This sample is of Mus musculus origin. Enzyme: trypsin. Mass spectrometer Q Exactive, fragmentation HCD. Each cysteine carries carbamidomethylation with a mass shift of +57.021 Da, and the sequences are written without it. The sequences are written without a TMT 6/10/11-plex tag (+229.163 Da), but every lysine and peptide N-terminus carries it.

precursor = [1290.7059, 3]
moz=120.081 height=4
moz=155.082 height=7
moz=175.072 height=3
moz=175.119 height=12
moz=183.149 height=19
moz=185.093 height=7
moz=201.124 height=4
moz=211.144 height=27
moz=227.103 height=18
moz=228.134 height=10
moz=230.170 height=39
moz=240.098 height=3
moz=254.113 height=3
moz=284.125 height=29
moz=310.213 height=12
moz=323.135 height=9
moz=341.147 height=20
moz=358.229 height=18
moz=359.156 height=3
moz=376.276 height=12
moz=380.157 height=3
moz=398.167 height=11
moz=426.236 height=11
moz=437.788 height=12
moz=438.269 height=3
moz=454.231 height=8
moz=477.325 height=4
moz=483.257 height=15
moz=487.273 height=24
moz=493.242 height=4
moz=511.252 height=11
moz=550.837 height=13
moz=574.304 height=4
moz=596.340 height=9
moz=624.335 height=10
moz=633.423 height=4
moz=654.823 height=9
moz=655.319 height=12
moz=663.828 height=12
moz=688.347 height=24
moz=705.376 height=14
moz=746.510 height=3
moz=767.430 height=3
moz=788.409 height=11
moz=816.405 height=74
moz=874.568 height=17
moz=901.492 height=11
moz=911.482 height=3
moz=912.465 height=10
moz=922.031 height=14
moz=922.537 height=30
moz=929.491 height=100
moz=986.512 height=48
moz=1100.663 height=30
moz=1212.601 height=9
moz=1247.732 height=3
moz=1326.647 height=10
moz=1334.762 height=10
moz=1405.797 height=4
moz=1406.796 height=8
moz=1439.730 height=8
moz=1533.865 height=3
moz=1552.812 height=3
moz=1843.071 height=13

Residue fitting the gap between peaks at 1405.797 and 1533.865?
Measured gap 128.068 versus residue mass 128.059: a match to glutamine (Q).

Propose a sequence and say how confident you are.
1) QESNQIGPEGGILSSTTVPLVQASFPEGALTKR (99%)

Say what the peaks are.
929.491 -> b6, 816.405 -> b5, 986.512 -> b7, 230.170 -> tag ion, 1100.663 -> y8, 922.537 -> y15++ isotope, 284.125 -> internal-GPE, 211.144 -> internal-PL, 487.273 -> b2, 688.347 -> b4, 341.147 -> internal-GPEG, 183.149 -> internal-PL-CO, 227.103 -> internal-PE, 358.229 -> b1, 874.568 -> y6, 922.031 -> y15++, 550.837 -> y8++, 1843.071 -> y15, 310.213 -> internal-VPL, 175.119 -> y1, 437.788 -> y6++, 788.409 -> a5, 901.492 -> a6, 1326.647 -> b11, 228.134 -> internal-VQ, 1334.762 -> y10, 912.465 -> b6-NH3, 596.340 -> internal-PLVQAS, 1212.601 -> b9, 1439.730 -> b12, 454.231 -> internal-PEGGI, 155.082 -> internal-GP, 574.304 -> b3, 201.124 -> internal-LS, 1405.797 -> y11, 120.081 -> imm. F, 633.423 -> y3, 438.269 -> internal-PLVQ, 1533.865 -> y12, 911.482 -> b6-H2O, 1247.732 -> y9, 746.510 -> y4, 767.430 -> y12++, 175.072 -> internal-SS, 1552.812 -> b13

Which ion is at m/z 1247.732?
At m/z 1247.732: y9, corresponding to the last 9 residues (FPEGALTKR), charge 1+.

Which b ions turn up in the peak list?
b1, b2, b3, b4, b5, b6, b7, b9, b11, b12 and b13.

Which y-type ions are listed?
y1, y3, y4, y6, y8, y9, y10, y11, y12 and y15.

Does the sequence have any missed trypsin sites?
No cut occurred after K32, so the count is 1.